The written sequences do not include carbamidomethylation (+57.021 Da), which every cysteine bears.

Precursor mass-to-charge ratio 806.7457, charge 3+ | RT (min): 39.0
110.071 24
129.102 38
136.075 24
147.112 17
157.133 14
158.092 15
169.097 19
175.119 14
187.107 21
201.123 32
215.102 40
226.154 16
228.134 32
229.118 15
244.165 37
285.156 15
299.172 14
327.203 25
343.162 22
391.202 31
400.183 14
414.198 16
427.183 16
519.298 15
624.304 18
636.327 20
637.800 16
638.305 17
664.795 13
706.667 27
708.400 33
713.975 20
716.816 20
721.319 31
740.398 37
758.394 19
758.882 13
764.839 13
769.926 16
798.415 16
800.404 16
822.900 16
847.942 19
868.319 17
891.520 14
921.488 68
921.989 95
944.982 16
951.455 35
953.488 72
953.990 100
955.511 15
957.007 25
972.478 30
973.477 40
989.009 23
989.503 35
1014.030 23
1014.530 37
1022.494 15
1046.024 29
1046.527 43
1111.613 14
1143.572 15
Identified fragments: 110.07 imm. H | 129.10 y1-H2O | 147.11 y1 | 187.11 a2 | 215.10 b2 | 226.15 y2-H2O | 244.17 y2 | 299.17 INA internal | 327.20 y3-CH4SO | 343.16 DIN internal | 391.20 y3 | 414.20 DINA internal | 427.18 PDVD internal | 519.30 y4 | 708.40 y12-CH4SO++ | 740.40 y12++ | 891.52 y7-CH4SO | 921.49 y16-CH4SO++ | 921.99 y16-CH4SO++ isotope | 944.98 y16-NH3++ | 953.49 y16++ | 953.99 y16++ isotope | 955.51 y7 | 957.01 y17-CH4SO++ | 989.01 y17++ | 989.50 y17++ isotope | 1014.03 y18-CH4SO++ | 1014.53 b18++ | 1046.02 y18++ | 1046.53 y18++ isotope
Proposed sequence: VDINAPDVDVRGPDWHLKM[Oxidation]PK
Certainty: 0.99
Other contenders: none close
Modifications: oxidation on M19
Calculated monoisotopic mass: 2417.2162 Da
Intensity explained: 60%
Cleavages seen: 10 of 20
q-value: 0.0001
Protein: AHNAK nucleoprotein (Ahnak, E9Q616)
Precursor neutral mass: 2417.215 Da
Stretches of unproven order: V1-D2, P6-D9, V10-D14, W15-L17

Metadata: Sample organism: Mus musculus. Conditions of this sample: material: keratinocytes; genotype: Cre-inducible TurboID-MAP3K1 transgenic. Proteins were cut into peptides with trypsin. Data were collected with HCD fragmentation on Orbitrap Eclipse.